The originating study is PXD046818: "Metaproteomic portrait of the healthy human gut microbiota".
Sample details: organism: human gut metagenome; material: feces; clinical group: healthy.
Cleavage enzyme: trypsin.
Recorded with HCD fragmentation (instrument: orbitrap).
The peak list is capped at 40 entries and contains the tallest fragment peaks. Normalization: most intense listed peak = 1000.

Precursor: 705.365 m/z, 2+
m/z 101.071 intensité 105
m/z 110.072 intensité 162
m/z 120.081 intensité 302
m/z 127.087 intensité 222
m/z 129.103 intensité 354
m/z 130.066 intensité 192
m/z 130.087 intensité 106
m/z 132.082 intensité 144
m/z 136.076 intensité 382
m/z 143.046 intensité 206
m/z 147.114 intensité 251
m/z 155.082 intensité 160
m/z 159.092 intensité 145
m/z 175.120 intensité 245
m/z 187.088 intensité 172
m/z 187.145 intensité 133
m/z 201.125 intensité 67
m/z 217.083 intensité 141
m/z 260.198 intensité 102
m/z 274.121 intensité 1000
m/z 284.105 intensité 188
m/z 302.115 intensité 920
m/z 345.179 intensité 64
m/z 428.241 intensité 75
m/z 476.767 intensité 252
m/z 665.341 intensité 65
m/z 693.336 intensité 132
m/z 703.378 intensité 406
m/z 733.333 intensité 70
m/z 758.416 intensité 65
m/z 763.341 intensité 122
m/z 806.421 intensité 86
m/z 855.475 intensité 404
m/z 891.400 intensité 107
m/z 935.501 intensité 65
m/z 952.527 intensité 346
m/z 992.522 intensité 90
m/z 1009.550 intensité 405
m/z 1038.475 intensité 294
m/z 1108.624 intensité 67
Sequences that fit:
- DWVGPPNNNGVIK, 99%
Molecular formula: C63H96N18O19
Bond coverage: 7 of 12
Specificity: one end was not made by the enzyme
Residues the ladder does not order: D1-W2, N7-V11
Ions assigned: 127.09 [GP-CO internal], 129.10 [y1-H2O], 130.09 [y1-NH3], 147.11 [y1], 155.08 [GP internal], 159.09 [imm. W], 260.20 [y2], 274.12 [a2], 284.11 [b2-H2O], 302.12 [b2], 428.24 [y8^2], 476.77 [y9^2], 758.42 [y7], 855.48 [y8], 935.50 [y9-NH3], 952.53 [y9], 992.52 [y10-NH3], 1009.55 [y10], 1108.62 [y11]